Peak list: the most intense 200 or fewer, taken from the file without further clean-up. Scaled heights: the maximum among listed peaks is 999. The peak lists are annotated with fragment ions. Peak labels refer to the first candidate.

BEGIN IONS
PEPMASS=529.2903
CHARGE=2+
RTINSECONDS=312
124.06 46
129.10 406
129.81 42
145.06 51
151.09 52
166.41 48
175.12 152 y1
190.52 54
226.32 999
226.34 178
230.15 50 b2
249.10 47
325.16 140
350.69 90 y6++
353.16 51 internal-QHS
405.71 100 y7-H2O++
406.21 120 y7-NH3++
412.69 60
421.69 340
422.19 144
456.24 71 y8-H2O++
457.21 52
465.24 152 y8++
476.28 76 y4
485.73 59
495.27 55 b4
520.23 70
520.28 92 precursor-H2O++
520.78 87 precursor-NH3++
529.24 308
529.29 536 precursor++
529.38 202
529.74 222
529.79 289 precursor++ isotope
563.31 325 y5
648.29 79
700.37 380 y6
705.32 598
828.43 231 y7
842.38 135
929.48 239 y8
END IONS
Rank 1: KTQHSTLSR, 99%
Elemental formula: C43H76N16O15; Calculated mass: 1056.5676 Da; Precursor error: -1.5 ppm; Explained intensity: 42%; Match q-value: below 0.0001; Observed mass: 1056.566 Da; Residues whose order the peaks leave open: T6-S8

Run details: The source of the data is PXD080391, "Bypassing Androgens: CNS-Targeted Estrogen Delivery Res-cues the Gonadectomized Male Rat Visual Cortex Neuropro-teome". The sample under study is from Rattus norvegicus. Experimental condition: strain: Brown Norway; material: visual cortex; treatment: orchiectomy. Protease for the digest: trypsin. The peptides were measured on Orbitrap Exploris 480.